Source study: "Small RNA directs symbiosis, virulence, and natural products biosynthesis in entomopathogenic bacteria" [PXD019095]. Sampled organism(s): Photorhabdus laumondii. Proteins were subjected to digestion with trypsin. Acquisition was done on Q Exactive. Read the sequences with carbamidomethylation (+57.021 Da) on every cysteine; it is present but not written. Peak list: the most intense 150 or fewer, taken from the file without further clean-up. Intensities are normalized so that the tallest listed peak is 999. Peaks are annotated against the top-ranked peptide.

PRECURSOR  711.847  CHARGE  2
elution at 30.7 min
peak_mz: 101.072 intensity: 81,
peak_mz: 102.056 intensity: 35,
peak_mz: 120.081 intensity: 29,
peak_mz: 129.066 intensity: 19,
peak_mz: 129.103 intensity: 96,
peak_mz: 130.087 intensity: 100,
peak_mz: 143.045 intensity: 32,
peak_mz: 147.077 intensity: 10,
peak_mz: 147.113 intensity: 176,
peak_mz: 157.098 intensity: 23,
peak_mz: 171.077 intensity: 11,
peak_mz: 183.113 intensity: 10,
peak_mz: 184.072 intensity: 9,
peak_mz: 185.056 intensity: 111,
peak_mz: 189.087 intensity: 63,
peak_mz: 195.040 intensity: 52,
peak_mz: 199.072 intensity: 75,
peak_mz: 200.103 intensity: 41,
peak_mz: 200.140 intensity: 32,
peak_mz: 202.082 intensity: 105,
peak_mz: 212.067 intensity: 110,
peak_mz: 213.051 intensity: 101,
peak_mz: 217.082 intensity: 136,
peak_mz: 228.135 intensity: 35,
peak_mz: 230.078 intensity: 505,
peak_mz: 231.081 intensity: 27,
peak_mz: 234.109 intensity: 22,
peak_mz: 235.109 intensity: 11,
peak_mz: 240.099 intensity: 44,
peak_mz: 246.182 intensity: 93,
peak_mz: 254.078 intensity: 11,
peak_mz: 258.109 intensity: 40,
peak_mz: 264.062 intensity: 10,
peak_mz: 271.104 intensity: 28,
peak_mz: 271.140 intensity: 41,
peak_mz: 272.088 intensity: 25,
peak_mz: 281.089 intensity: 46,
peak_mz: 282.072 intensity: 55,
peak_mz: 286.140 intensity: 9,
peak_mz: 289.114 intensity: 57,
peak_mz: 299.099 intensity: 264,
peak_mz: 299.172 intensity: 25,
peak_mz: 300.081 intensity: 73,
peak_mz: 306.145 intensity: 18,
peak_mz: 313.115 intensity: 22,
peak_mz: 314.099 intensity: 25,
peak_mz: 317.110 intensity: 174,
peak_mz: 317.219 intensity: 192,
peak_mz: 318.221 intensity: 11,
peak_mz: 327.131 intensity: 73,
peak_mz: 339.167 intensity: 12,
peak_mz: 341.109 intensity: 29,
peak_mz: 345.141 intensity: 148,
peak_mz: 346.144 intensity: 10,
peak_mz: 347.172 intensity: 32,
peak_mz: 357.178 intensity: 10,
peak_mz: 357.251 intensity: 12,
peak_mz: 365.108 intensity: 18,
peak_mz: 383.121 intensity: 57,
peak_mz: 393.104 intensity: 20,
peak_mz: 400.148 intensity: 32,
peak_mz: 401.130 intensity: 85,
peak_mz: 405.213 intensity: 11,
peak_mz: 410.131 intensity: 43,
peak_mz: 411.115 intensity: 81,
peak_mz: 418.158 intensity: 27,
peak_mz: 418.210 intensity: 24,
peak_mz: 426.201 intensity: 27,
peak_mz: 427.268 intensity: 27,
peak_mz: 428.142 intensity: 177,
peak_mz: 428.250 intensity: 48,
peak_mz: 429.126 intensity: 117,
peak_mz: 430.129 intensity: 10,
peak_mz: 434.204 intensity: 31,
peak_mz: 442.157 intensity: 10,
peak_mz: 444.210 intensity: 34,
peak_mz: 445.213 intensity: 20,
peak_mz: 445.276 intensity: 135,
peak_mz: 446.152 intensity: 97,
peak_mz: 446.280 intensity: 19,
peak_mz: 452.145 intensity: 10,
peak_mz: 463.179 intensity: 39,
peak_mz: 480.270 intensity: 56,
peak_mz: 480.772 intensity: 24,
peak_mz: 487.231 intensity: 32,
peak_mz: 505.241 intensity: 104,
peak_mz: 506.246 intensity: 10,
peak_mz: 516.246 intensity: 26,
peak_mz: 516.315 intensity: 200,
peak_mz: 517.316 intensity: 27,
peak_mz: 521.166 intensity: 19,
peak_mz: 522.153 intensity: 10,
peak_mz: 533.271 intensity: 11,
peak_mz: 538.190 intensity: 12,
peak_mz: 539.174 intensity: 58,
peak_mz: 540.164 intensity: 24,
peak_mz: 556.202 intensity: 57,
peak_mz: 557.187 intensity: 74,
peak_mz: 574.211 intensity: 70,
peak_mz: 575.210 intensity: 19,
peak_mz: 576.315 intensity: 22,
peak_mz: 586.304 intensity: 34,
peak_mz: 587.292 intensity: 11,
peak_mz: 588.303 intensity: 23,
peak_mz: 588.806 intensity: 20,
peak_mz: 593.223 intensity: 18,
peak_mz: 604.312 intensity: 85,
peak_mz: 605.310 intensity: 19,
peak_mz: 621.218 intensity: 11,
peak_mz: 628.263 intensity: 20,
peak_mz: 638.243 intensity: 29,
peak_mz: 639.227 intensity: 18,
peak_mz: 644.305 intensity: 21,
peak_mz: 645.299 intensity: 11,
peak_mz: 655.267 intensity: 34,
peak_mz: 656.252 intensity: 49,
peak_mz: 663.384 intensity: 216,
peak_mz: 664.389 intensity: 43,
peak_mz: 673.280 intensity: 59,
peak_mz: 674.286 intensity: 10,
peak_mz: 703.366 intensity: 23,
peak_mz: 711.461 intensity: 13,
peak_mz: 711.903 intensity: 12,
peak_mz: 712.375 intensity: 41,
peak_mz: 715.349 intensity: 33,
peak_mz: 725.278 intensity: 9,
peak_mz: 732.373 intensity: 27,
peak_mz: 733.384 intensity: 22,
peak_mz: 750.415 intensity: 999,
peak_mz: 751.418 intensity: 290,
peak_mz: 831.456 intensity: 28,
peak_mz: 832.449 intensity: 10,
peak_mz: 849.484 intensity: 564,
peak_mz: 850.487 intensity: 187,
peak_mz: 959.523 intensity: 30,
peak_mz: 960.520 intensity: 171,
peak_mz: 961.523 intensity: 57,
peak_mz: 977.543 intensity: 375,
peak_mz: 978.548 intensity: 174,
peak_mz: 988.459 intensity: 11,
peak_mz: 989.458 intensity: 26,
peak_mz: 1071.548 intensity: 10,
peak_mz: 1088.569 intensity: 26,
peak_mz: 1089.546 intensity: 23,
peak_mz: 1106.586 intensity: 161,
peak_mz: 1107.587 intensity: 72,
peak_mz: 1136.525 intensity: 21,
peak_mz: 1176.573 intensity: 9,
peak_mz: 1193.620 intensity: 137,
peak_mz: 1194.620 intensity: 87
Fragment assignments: 147.113 [y1 +K]; 246.182 [y2 +V]; 317.219 [y3 +A]; 445.276 [y4 +Q]; 516.315 [y5 +A]; 663.384 [y6 +F]; 750.415 [y7 +S]; 849.484 [y8 +V]; 977.543 [y9 +Q]; 1106.586 [y10 +E]; 1193.620 [y11 +S]; 230.078 [b2 +DN]; 317.110 [b3 +S]; 446.152 [b4 +E]; 574.211 [b5 +Q]; 673.280 [b6 +V]; 129.103 [y1-H2O]; 130.087 [y1-NH3]; 427.268 [y4-H2O]; 428.250 [y4-NH3]; 959.523 [y9-H2O]; 960.520 [y9-NH3]; 480.270 [y9-H2O++]; 1088.569 [y10-H2O]; 588.303 [y11-H2O++]; 212.067 [b2-H2O]; 213.051 [b2-NH3]; 299.099 [b3-H2O]; 300.081 [b3-NH3]; 428.142 [b4-H2O]; 429.126 [b4-NH3]; 556.202 [b5-H2O]; 557.187 [b5-NH3]; 655.267 [b6-H2O]; 656.252 [b6-NH3]; 202.082 [a2]; 289.114 [a3]; 418.158 [a4]; 189.087 [int SE-CO]; 199.072 [int SE-H2O]; 200.103 [int AQ]; 200.140 [int QV-CO]; 217.082 [int SE]; 228.135 [int QV]; 235.109 [int SF]; 240.099 [int EQ-H2O]; 258.109 [int EQ]; 271.140 [int AQA]; 299.172 [int QAV]; 306.145 [int SFA]; 327.131 [int SEQ-H2O]; 339.167 [int EQV-H2O]; 345.141 [int SEQ]; 347.172 [int FAQ]; 357.178 [int EQV]; 405.213 [int VSFA]; 418.210 [int FAQA]; 434.204 [int SFAQ]; 444.210 [int SEQV]; 101.072 [imm Q]; 102.056 [imm E]; 120.081 [imm F]; 231.081 [b2 iso1]; 318.221 [y3 iso1]; 346.144 [int SEQ iso1]; 430.129 [b4-NH3 iso1]; 445.213 [int SEQV iso1]; 446.280 [y4 iso1]; 480.772 [y9-H2O++ iso1]; 517.316 [y5 iso1]; 575.210 [b5 iso1]; 588.806 [y11-H2O++ iso1]; 664.389 [y6 iso1]; 674.286 [b6 iso1]; 751.418 [y7 iso1]; 850.487 [y8 iso1]; 961.523 [y9-NH3 iso1]; 978.548 [y9 iso1]; 1107.587 [y10 iso1]; 1194.620 [y11 iso1]
Plausible peptides: {"DNSEQVSFAQAVK": "confident, 99%"}
Mods: none; Formula: C60H95N17O23; Bond coverage: 11 of 12; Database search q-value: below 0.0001; Order not shown by the fragments: D1-N2